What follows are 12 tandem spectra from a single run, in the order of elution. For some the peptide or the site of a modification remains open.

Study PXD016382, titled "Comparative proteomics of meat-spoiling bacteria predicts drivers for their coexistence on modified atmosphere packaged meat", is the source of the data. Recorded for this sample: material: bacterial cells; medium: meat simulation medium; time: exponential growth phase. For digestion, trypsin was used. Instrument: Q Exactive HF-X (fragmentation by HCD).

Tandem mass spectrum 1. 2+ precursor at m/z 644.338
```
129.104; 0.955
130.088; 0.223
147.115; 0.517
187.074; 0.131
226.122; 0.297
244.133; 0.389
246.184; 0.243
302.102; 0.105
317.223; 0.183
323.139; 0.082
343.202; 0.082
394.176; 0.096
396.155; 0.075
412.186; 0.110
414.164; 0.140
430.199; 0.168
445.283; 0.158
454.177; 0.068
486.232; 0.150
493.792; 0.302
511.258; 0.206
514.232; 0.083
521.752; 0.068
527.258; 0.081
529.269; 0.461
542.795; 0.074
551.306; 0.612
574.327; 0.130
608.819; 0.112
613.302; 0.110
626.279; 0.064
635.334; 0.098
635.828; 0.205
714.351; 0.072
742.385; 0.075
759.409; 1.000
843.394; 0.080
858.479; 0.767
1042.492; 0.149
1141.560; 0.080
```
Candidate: unidentified

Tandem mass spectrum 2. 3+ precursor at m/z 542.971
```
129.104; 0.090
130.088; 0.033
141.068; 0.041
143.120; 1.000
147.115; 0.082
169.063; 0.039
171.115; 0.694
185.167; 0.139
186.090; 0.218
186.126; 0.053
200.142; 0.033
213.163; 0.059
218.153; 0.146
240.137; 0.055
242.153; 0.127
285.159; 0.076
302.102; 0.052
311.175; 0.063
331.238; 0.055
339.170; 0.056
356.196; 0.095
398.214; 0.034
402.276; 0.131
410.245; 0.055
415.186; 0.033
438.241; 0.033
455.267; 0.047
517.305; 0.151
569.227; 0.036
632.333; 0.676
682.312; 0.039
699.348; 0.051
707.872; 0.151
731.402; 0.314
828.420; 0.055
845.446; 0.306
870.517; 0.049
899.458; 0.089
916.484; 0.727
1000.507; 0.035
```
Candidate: unidentified

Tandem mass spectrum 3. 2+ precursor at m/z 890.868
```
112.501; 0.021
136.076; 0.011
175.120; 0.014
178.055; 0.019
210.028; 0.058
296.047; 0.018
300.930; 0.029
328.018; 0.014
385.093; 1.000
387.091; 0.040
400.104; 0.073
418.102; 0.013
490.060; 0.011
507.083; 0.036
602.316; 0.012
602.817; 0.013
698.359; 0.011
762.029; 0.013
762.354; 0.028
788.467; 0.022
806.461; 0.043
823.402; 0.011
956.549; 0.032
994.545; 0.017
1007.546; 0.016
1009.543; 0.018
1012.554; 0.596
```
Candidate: unidentified

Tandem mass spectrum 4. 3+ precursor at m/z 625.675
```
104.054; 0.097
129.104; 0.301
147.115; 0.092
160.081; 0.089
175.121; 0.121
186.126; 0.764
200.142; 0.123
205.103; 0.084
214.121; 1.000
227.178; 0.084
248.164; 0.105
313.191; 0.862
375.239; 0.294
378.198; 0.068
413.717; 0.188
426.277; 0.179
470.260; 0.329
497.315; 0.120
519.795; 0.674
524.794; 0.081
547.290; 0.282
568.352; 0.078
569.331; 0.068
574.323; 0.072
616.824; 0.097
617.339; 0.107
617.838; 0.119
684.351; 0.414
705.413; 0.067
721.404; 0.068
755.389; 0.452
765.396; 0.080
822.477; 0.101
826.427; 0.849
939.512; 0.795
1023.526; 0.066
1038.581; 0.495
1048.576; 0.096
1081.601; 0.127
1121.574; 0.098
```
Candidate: unidentified

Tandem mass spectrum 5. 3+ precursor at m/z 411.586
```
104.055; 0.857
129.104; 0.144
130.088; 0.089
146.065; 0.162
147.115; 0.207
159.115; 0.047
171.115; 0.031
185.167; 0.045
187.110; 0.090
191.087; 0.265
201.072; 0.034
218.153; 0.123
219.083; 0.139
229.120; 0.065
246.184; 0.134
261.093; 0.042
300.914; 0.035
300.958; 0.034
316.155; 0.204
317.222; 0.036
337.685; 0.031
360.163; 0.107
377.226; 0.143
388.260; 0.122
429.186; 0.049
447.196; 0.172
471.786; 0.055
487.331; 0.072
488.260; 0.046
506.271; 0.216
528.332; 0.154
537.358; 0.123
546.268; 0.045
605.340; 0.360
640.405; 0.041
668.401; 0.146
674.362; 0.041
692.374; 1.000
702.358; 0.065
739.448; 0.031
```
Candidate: none found

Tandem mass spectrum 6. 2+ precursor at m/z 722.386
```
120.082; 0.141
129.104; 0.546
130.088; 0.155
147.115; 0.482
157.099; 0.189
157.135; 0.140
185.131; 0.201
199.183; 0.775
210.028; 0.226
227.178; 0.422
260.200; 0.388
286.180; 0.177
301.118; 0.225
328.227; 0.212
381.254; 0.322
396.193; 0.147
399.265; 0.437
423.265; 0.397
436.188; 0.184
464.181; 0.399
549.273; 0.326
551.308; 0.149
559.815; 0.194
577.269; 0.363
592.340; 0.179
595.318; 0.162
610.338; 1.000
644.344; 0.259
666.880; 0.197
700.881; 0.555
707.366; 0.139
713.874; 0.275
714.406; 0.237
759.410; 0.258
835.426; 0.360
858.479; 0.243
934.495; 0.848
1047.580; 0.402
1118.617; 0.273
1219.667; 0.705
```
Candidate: unidentified

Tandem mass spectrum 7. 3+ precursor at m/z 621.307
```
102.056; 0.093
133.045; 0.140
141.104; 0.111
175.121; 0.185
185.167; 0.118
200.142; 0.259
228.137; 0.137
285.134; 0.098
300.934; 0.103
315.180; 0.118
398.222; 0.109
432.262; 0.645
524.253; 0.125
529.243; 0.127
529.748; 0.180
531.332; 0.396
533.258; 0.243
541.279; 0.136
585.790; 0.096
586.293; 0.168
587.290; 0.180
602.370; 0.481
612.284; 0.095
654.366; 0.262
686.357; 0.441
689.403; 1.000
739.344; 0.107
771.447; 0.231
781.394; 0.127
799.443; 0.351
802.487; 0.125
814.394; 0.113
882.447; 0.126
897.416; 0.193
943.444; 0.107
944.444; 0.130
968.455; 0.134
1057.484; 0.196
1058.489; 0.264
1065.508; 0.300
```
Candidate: FHLPNENQTSENYLR, 0.85; else none of these, 0.15
Matched intensity: 9% | Species: Leuconostoc gelidum
Explained peaks: imm(E) 102.06, y1 175.12, b2 285.13, b3 398.22, y6 781.39, y7 882.45
Apparently also in the isolation window: RPMMAVIPAGTTNDYAR (3+, m/z 621.99): y4 524.25, b5 587.29, b6 686.36, y6 739.34, b7 799.44, y8 897.42, y9 968.46, y10 1065.51

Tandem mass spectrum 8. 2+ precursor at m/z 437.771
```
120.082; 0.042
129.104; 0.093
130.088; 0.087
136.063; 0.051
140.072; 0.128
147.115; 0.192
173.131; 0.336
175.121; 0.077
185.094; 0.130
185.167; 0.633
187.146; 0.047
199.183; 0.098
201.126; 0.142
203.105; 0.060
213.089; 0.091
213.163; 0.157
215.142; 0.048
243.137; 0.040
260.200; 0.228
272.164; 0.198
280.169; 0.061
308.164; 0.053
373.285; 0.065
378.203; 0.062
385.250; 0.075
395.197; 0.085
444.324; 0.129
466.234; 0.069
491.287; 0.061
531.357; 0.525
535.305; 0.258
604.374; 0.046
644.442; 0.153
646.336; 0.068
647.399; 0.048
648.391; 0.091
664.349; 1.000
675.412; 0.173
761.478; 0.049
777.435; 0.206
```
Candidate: ETISAIIK, 0.98
Matched intensity: 31%
Explained peaks: y1-18 129.10, y1-17 130.09, y1 147.12, a2 203.11, b2-18 213.09, y2 260.20, int(ISA) 272.16, y3 373.29, int(ISAI) 385.25, y4 444.32, y5 531.36, y6 644.44

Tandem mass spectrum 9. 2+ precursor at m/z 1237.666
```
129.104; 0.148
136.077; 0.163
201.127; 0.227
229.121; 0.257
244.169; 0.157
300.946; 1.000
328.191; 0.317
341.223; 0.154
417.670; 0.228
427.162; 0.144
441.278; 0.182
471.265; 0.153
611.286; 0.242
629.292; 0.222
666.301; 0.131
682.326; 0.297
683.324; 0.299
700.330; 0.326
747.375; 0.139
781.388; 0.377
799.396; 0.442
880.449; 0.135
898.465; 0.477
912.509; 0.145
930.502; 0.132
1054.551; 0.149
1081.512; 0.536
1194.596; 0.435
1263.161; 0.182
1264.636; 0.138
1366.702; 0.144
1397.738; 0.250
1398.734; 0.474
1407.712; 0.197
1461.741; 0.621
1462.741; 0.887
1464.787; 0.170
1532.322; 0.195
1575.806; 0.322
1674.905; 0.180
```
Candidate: no peptide assigned

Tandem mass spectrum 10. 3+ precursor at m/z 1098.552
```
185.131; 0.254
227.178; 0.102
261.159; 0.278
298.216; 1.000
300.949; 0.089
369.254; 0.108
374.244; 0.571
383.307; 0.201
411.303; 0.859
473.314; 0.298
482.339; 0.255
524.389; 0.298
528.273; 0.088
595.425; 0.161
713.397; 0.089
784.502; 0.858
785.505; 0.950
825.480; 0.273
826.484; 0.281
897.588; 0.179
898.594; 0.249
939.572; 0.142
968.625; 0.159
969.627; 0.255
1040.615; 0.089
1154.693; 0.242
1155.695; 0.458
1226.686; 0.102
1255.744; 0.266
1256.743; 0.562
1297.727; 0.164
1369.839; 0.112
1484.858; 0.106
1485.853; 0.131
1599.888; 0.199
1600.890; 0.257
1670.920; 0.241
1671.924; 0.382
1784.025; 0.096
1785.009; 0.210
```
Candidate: none found

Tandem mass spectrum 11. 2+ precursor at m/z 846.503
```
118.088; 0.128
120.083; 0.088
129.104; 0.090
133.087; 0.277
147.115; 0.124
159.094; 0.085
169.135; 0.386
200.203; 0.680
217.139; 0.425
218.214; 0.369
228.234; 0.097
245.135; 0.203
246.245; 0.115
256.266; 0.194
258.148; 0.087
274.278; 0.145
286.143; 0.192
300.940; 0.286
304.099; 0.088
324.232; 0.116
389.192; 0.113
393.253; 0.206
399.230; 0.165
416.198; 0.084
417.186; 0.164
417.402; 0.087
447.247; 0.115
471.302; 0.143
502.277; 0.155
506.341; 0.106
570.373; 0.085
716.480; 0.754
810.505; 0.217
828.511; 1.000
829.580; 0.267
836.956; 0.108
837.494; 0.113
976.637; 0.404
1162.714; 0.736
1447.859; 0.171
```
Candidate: unassigned

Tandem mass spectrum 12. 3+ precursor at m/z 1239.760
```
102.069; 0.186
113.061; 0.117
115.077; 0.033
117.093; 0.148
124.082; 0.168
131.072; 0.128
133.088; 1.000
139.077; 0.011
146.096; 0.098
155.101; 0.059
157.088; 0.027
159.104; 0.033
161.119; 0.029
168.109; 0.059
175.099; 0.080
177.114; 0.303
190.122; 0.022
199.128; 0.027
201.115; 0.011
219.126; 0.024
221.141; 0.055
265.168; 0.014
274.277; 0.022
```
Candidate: no reliable match